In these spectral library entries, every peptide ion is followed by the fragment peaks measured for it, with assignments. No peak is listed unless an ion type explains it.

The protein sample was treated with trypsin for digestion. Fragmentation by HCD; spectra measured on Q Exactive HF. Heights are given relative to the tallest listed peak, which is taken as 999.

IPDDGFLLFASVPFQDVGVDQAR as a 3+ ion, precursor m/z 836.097
'175.119' '57' "y1"
'197.128' '41' "internal VP"
'245.128' '83' "y4^2"
'328.113' '41' "internal PDD"
'373.185' '86' "internal PFQ"
'374.212' '133' "y3"
'488.215' '147' "internal PFQD"
'489.239' '68' "y4"
'532.201' '50' "internal PDDGF"
'587.284' '49' "internal PFQDV"
'588.305' '58' "y5"
'607.783' '33' "y11-NH3^2"
'616.306' '281' "y11^2"
'645.324' '311' "y6"
'730.377' '46' "a7"
'740.368' '69' "b7-H2O"
'744.402' '167' "y7"
'758.370' '196' "b7"
'809.416' '50' "y15-H2O^2"
'843.462' '36' "a8"
'859.427' '250' "y8"
'871.451' '353' "b8"
'970.460' '68' "y9-NH3"
'987.482' '195' "y9"
'1018.523' '105' "b9"
'1117.531' '44' "y10-NH3"
'1134.549' '96' "y10"
'1158.578' '195' "b11-H2O"
'1231.604' '999' "y11"
'1257.629' '42' "b12-H2O"
Probability correct: 0.90